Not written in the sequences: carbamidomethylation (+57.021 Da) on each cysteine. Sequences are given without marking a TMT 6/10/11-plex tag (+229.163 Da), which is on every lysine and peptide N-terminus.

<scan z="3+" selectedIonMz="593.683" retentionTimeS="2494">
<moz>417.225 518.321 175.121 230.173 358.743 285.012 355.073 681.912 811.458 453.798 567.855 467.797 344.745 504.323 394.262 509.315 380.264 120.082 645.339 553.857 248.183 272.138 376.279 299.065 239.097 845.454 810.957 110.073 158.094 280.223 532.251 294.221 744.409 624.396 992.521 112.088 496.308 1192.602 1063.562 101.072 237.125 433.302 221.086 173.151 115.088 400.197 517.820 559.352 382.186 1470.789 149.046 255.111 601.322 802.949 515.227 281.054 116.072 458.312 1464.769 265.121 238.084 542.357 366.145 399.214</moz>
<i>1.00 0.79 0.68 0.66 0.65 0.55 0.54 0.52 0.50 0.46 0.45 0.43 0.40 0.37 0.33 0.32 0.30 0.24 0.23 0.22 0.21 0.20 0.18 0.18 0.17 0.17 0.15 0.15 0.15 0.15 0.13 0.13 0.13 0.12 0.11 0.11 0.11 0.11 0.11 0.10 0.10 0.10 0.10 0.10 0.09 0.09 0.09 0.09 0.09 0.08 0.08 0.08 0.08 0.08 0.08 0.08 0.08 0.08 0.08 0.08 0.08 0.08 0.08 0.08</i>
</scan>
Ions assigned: 175.121 -> y1 +R | 417.225 -> y3 +QN | 532.251 -> y4 +D | 645.339 -> y5 +I | 744.409 -> y6 +V | 845.454 -> y7 +T | 992.521 -> y8 +F | 1063.562 -> y9 +A | 1192.602 -> y10 +E | 294.221 -> b1++ +K | 358.743 -> b2++ +E | 394.262 -> b3++ +A | 467.797 -> b4++ +F | 518.321 -> b5++ +T | 567.855 -> b6++ +V | 624.396 -> b7++ +I | 681.912 -> b8++ +D | 158.094 -> y1-NH3 | 272.138 -> y2-NH3 | 399.214 -> y3-H2O | 400.197 -> y3-NH3 | 515.227 -> y4-NH3 | 509.315 -> b5-H2O++ | 101.072 -> immonium Q | 112.088 -> immonium R-NH3 | 120.082 -> immonium F | 230.173 -> tag ion
Best match: KEAFTVIDQNR (99%)
Chemical formula: C73[13C]8H133N19[15N]2O23; Calculated mass: 1778.0092 Da; Share of listed intensity explained: 56%; Bonds covered: 9 of 10; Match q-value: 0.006; Observed mass: 1778.027 Da; Residues the ladder does not order: Q9-N10

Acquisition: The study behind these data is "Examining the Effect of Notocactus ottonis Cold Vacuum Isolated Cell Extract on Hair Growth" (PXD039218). Digestion protease: trypsin. Fragmentation by HCD; spectra measured on Q Exactive.